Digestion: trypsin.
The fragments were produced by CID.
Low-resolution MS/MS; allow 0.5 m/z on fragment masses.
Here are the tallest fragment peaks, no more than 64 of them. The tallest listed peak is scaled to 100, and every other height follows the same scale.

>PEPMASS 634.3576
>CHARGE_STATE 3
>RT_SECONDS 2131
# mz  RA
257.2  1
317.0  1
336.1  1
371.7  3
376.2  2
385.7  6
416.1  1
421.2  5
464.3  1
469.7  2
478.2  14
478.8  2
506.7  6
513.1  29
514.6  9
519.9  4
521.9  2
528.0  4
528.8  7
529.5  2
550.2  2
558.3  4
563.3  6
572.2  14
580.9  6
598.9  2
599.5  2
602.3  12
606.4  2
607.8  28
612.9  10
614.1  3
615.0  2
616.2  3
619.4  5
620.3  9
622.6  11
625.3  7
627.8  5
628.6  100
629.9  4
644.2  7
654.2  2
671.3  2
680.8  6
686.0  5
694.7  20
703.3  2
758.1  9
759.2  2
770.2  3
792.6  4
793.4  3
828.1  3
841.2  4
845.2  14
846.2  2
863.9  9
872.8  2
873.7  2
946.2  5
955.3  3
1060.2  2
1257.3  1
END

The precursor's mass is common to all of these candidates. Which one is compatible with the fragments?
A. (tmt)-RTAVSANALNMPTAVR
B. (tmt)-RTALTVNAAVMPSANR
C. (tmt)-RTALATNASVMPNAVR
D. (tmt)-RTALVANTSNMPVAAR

It is D, (tmt)-RTALVANTSNMPVAAR. Matched b and y fragment ions: 5 for A, 9 for B, 12 for C and 26 for D.

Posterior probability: 99%
Peak identities: y3 317.0, b5^2 385.7, y4 416.1, b6^2 421.2, b7^2 478.2, y5 513.1, b8^2 528.8, b3 558.3, b9^2 572.2, b10-H2O^2 620.3, y6 644.2, b4 671.3, b11^2 694.7, y7 758.1, y7 iso1 759.2, b5 770.2, b6 841.2, y8 845.2, y8 iso1 846.2, b15^2 863.9, y9 946.2, b7 955.3, y10 1060.2